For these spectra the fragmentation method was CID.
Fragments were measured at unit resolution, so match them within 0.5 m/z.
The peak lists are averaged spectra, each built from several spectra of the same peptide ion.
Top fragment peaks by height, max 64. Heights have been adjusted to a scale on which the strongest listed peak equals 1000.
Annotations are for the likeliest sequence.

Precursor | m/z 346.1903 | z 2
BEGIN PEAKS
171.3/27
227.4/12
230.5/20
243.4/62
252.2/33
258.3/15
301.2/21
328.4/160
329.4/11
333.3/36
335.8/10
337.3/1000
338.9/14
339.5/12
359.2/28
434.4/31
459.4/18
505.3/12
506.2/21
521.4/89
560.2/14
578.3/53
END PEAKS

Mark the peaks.
333.3 -> y3, 434.4 -> y4, 521.4 -> y5, 578.3 -> y6, 171.3 -> b2, 258.3 -> b3, 359.2 -> b4, 252.2 -> y5-H2O 2+, 337.3 -> precursor-H2O 2+

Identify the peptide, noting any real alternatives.
LGSTSAR, probability 95%

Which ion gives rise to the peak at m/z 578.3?
That's y6 at m/z 578.3, in other words the last 6 residues (GSTSAR), charge 1+.

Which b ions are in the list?
b2, b3 and b4.

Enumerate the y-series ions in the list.
y3, y4, y5 and y6.